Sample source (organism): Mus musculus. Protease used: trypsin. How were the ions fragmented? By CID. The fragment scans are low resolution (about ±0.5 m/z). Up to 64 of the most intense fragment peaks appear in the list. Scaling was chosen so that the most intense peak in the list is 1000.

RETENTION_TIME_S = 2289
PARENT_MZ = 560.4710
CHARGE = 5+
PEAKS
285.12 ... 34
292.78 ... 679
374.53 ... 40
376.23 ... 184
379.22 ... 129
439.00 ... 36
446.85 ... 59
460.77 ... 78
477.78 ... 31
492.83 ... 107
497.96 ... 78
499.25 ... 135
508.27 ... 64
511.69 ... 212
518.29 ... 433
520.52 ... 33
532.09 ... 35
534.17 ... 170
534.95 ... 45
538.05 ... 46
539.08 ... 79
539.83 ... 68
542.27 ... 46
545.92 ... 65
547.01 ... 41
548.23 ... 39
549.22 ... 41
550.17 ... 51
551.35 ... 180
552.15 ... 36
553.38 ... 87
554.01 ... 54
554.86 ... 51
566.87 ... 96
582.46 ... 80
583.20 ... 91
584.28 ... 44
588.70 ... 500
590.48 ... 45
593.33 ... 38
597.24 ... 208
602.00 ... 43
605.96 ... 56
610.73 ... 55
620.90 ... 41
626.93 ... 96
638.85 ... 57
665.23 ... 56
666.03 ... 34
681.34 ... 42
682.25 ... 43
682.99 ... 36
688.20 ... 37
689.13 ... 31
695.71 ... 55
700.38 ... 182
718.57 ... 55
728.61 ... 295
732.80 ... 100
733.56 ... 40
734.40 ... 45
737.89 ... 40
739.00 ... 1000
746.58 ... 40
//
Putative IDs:
1. (+229.16)-ETHC(+57.02)YDPGSNTWHTLADGPVRR (99%)
Molecular formula: C117[13C]4H181N36[15N]O38S
Order not fixed by the main ion series: E1-H3, Y5-D6, G8-H13, T14-D17, G18-R22
Fragment ions: y5^2 = 292.78, b4^2 = 379.22, y9^2 = 492.83, b6^2 = 518.29, b7^2 = 566.87, y16^3 = 588.70, b3 = 597.24, b17^3 = 739.00